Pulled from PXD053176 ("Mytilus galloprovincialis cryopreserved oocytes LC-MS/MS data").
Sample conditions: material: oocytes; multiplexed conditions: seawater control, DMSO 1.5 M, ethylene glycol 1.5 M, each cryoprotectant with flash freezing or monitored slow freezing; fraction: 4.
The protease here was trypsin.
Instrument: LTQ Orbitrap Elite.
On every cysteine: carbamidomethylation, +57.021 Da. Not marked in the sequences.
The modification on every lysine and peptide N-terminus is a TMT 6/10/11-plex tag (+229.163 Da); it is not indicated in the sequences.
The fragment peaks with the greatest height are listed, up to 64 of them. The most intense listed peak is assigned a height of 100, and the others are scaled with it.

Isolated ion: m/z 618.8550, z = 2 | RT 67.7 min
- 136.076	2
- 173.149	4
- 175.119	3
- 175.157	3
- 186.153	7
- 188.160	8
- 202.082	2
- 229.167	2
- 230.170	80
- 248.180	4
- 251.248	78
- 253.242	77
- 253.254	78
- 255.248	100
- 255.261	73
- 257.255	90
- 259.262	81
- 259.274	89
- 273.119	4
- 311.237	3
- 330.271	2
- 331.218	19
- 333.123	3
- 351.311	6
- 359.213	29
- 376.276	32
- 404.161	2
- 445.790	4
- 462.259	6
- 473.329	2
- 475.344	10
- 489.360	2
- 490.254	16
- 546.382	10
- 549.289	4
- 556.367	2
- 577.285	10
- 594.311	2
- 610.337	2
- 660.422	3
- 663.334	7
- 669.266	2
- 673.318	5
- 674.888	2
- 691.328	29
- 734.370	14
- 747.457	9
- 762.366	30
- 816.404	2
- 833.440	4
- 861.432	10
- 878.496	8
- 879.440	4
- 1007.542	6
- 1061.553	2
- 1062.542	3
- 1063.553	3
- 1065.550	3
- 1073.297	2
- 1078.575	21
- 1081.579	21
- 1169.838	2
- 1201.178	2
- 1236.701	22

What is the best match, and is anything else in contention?
EMSNAVK
Est. probability: 99%

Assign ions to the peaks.
230.17  cleaved tag
376.28  y1
762.37  b5
359.21  b1
691.33  b4
1236.70  parent
331.22  a1
490.25  b2
734.37  a5
577.29  b3
546.38  y3
475.34  y2
861.43  b6
747.46  y5
878.50  y6
663.33  a4
462.26  a2
673.32  b4-H2O
549.29  a3
833.44  a6
660.42  y4
610.34  parent-NH3++

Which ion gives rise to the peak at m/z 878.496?
Identity of m/z 878.496: y6 - the last 6 residues (MSNAVK), charge 1+.

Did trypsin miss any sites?
No.

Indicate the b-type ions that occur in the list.
b1, b2, b3, b4, b5 and b6.

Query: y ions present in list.
y1, y2, y3, y4, y5 and y6.